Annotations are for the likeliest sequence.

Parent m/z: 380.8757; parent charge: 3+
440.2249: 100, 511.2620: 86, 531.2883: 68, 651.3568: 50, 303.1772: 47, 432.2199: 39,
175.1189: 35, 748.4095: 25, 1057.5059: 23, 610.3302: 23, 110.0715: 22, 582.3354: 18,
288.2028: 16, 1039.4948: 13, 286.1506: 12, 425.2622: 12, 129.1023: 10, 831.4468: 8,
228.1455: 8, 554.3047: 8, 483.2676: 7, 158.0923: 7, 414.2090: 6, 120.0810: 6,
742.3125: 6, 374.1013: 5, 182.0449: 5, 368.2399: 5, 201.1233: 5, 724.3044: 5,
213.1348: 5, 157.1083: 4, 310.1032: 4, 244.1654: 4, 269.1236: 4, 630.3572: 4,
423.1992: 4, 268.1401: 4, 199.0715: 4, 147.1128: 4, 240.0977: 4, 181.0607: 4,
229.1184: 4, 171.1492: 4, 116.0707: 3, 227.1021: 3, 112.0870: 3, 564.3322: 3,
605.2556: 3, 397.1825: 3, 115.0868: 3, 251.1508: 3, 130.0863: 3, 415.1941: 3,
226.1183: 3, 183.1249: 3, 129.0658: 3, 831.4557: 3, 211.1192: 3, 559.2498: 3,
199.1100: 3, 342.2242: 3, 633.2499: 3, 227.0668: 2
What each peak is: 112.0870 R-NH3 immonium, 157.1083 y1-H2O+, 158.0923 y1-NH3+, 175.1189 y1+, 201.1233 int. VE-CO, 211.1192 b2-NH3+, 228.1455 b2+, 229.1184 int. VE, 286.1506 y2-NH3+, 303.1772 y2+, 414.2090 y3-H2O+, 415.1941 y3-NH3+, 423.1992 b4-NH3+, 432.2199 y3+, 440.2249 b4+, 483.2676 a5+, 511.2620 b5+, 531.2883 y4+, 582.3354 a6+, 610.3302 b6+, 630.3572 y5+
Sequence: RAPDAVVEQR, near certain, 99%
Calculated monoisotopic mass: 1139.6047 Da
Precursor error: +0.5 ppm
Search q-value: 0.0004
Observed mass: 1139.605 Da

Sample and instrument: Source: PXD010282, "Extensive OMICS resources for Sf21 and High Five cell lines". The study covers Spodoptera frugiperda and Trichoplusia ni. Experimental condition: strain: Sf21; material: cells; extract: tryptic peptides, high pH reversed-phase prefractionated; method: MaxQuant Andromeda peak list, HCD FTMS. Enzymatic digestion was performed using trypsin. Charge deconvolution was applied to those fragments whose charge was readable.